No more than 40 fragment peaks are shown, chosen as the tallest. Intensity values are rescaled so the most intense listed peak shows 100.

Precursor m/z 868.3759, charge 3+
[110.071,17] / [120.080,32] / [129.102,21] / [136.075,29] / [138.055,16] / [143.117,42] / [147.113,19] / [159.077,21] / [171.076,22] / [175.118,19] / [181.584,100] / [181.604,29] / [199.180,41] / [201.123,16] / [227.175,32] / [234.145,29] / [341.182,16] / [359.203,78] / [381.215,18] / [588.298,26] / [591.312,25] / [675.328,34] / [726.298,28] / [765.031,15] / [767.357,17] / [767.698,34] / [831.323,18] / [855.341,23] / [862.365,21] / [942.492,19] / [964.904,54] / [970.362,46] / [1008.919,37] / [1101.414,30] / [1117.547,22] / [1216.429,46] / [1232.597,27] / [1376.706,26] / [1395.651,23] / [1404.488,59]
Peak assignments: y1 at 147.11 | y2 at 234.15 | y3 at 381.22 | y6 at 726.30 | y7 at 855.34 | y8 at 970.36 | y9 at 1101.41 | y10 at 1216.43 | y12 at 1404.49 | y15²⁺ at 831.32 | y18²⁺ at 964.90 | b7 at 588.30 | b8 at 675.33 | b11 at 942.49 | y1-H2O at 129.10 | b4-H2O at 341.18 | a2 at 143.12 | precursor-H2O³⁺ at 862.37 | internal SA at 159.08 | internal IS at 201.12 | imm. F at 120.08
Hits:
- GISTSAASPAVGTVGMDMDEDDDFSK (0.90)
Modifications: none | Elemental formula: C106H167N27O45S2 | Calculated monoisotopic mass: 2602.1051 Da | Share of listed intensity explained: 50% | Cleavages seen: 12 of 25 | Taxon: Homo sapiens | Stretches of unproven order: G1-A7, P9-V11, G12-V14, G15-M16

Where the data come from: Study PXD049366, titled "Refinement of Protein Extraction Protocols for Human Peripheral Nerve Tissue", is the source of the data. The sample was taken from Homo sapiens. Experimental condition: material: sural nerve tissue, fresh frozen; extract: RIPA buffer then 8 M urea, Bullet Blender; dose: 10000 µg tissue. The protein sample was treated with trypsin for digestion. The instrument in this experiment was Orbitrap Eclipse; ions were fragmented by HCD.